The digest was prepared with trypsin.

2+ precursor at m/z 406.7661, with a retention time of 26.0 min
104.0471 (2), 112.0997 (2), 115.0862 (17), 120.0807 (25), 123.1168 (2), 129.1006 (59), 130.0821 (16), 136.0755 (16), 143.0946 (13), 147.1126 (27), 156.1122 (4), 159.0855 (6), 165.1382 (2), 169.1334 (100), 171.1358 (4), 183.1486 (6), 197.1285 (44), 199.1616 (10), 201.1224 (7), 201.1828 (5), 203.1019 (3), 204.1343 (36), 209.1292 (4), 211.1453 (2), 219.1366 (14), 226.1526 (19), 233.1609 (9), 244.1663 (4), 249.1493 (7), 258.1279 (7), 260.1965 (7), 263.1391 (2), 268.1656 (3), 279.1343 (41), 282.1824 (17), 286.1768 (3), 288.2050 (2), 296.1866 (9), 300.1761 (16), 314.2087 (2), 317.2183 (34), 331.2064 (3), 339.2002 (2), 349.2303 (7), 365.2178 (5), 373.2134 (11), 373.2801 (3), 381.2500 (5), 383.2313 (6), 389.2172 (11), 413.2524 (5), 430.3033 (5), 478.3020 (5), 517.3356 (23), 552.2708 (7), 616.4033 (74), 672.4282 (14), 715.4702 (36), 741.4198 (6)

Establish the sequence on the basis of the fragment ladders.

From precursor m/z 406.7661 and charge 2+, the neutral mass comes to 811.518 Da.

The y ladder begins at 19.018 (water plus a proton) and is read from the C-terminus:
y1 147.1126: +128.0948 = K
y2 204.1343: +57.0217 = G
y3 317.2183: +113.0840 = L/I
y4 430.3033: +113.0850 = L/I
y5 517.3356: +87.0323 = S
y6 616.4033: +99.0677 = V
y7 715.4702: +99.0669 = V
Going from the last y ion to the whole peptide (MH+): 97.05 = P

The b-ion series, read from the N-terminus, with a start of 1.007 (one proton):
b2 197.1285: +196.1212 = perhaps P + V (order unknown)
b4 383.2313: +186.1028 = perhaps S + V (order unknown)

The sequence assigned to this spectrum is PVVSILGK, and its computed mass is 811.517 Da. Caveat: nothing in these steps tells L from I.

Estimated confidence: 0.99
Peak assignments: a2 at 169.13, y6 at 616.40, y1-H2O at 129.10, b2 at 197.13, y7 at 715.47, y2 at 204.13, y3 at 317.22, y1 at 147.11, y5 at 517.34, y7-H2O 2+ at 349.23, int. SI at 201.12, b4 at 383.23, y4 at 430.30, b5-H2O at 478.30, b4-H2O at 365.22, int. VVS at 286.18, int. VVS-H2O at 268.17, int. SIL at 314.21